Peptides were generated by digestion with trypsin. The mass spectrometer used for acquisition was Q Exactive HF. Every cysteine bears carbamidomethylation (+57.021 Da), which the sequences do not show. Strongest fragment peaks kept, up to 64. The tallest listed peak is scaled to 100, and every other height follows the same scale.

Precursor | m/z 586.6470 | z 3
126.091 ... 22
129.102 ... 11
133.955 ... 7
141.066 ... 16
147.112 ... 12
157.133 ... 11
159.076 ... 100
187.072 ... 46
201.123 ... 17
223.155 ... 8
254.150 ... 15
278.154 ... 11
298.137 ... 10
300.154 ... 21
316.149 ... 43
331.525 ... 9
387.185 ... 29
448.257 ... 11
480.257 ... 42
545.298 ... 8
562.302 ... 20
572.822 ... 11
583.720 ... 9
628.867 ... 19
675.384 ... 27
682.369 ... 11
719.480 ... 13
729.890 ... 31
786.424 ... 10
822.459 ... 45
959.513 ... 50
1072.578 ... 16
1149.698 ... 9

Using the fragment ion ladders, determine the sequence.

The neutral mass calculated from the precursor m/z 586.6470 and charge 3+ is 1756.919 Da.

y series, C-terminal end first, starting from the mass of water plus a proton (19.018):
y1 147.112: +128.094 = K
y2 278.154: +131.042 = M
y ion 448.257: +170.103 = possibly A + V, or G + L/I (order not shown)
y ion 562.302: +114.045 = N
y ion 675.384: +113.082 = L/I
y ion 822.459: +147.075 = F
y ion 959.513: +137.054 = H
y ion 1072.578: +113.065 = L/I
The last y ion falls 685.35 short of MH+, which corresponds to a gap of unknown composition

Series: b; read from: N-terminus; start: a proton (1.007):
b ion 187.072: +186.065 = possibly W, or A + D, or E + G (order not shown)
b ion 300.154: +113.082 = L/I
b ion 387.185: +87.031 = S

The complement of y 1072.578 lies 299.17 from b 387.185: possibly L/I + W (order not shown)

These steps get as far as (186.065 Da)LS(299.17 Da)LHFLN(170.103 Da)MK, leaving the gaps open. L = Leu or Ile.

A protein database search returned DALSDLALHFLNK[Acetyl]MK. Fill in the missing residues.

186.065 = DA (calculated 186.064)
299.17 = DLA (calculated 299.148)
170.103 = K[Acetyl] (calculated 170.106)
The peptide's calculated mass is 1756.918 Da.

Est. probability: 0.99
Ion assignments:
y1	147.112
y2	278.154
y3	448.257
y4	562.302
y5	675.384
y6	822.459
y7	959.513
y7++	480.257
y8	1072.578
y10++	628.867
y12++	729.890
y13++	786.424
b2	187.072
b3	300.154
b4	387.185
y1-H2O	129.102
a2	159.076
int. LS	201.123
int. LSD-H2O	298.137
int. LSD	316.149
immonium K(ac)-NH3	126.091